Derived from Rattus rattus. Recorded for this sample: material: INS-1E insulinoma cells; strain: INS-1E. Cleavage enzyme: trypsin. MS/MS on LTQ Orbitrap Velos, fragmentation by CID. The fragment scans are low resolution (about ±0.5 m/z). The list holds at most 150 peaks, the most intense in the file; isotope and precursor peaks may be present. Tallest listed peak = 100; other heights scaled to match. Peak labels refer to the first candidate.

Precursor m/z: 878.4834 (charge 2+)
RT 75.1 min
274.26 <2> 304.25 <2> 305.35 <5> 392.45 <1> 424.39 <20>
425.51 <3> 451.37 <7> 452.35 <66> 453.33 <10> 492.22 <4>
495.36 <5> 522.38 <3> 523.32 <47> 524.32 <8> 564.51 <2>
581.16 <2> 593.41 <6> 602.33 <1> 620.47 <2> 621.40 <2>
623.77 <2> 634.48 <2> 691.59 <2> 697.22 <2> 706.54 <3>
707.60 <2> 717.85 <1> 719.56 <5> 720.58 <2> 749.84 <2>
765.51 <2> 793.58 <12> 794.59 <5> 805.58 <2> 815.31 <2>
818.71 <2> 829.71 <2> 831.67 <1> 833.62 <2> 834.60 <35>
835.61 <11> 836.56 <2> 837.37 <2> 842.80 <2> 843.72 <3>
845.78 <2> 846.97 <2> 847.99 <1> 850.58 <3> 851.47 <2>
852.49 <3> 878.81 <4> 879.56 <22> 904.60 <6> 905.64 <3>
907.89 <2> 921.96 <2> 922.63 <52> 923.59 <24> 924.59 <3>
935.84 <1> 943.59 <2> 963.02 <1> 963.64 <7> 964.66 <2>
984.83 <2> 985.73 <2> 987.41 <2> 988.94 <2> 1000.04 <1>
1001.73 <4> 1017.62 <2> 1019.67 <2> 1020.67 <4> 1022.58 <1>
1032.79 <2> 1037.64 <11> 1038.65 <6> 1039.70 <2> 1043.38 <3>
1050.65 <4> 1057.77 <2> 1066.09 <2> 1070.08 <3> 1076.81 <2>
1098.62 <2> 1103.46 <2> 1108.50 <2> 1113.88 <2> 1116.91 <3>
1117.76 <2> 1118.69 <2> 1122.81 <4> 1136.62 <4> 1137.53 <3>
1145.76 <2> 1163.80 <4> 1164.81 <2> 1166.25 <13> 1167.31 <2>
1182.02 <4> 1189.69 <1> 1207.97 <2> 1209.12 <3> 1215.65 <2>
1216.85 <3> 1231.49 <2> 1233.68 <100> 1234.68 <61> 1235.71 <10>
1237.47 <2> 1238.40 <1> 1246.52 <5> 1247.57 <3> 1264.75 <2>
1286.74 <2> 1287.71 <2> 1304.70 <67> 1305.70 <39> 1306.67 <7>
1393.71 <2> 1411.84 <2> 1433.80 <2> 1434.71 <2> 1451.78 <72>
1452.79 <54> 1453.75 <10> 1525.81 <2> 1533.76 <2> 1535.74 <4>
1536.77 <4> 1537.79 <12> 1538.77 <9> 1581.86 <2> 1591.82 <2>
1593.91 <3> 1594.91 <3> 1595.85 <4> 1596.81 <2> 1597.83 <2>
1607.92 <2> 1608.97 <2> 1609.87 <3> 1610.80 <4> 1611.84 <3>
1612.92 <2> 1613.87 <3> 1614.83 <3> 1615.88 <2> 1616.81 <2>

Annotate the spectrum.
* 593.41 = y5
* 706.54 = y6
* 793.58 = y7
* 922.63 = y8
* 1037.64 = y9
* 1136.62 = y10
* 1233.68 = y11
* 1304.70 = y12
* 452.35 = b1
* 523.32 = b2
* 719.56 = b4
* 834.60 = b5
* 963.64 = b6
* 1050.65 = b7
* 1163.80 = b8
* 1264.75 = b9
* 1411.84 = b10
* 904.60 = y8-H2O
* 1019.67 = y9-H2O
* 1020.67 = y9-NH3
* 1215.65 = y11-H2O
* 424.39 = a1
* 495.36 = a2
* 691.59 = a4
* 453.33 = b1 iso1
* 524.32 = b2 iso1
* 707.60 = y6 iso1
* 720.58 = b4 iso1
* 794.59 = y7 iso1
* 835.61 = b5 iso1
* 923.59 = y8 iso1
* 964.66 = b6 iso1
* 1038.65 = y9 iso1
* 1137.53 = y10 iso1
* 1164.81 = b8 iso1
* 1234.68 = y11 iso1
* 1305.70 = y12 iso1

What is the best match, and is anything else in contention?
[iTRAQ8plex]-FAPVDESITFIGR (confidence 0.99)

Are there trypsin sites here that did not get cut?
No.

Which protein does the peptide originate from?
WASH complex subunit 5 (Washc5, A0A8I6AFP0, Rattus norvegicus), residues 811 to 823 (other genes whose proteins hold it: 1).